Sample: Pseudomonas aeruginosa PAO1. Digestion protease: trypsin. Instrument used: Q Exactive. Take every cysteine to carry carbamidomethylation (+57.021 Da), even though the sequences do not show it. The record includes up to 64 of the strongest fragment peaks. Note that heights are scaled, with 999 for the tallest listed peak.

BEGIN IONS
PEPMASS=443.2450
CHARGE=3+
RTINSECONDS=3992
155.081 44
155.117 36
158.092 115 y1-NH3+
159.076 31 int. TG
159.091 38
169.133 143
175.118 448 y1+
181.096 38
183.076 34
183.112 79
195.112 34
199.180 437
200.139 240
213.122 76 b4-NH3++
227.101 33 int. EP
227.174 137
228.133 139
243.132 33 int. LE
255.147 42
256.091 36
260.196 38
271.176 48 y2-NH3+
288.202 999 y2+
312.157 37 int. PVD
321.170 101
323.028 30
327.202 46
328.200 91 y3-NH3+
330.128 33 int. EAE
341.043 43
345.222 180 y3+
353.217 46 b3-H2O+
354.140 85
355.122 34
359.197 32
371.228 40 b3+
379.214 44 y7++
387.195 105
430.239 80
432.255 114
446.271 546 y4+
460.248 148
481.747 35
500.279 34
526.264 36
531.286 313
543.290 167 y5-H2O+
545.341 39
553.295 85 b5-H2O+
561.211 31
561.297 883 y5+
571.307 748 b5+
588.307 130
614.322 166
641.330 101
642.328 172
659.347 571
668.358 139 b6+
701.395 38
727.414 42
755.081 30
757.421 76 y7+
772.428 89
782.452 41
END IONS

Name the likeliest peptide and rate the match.
KLEAEPVDTGLR (prob. 99%)

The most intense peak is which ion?
The peak at m/z 288.202 is the ion y2+, which here means the last 2 residues (LR), charge 1+.

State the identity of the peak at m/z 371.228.
Assignment for m/z 371.228: b3+, i.e. the first 3 residues (KLE), charge 1+.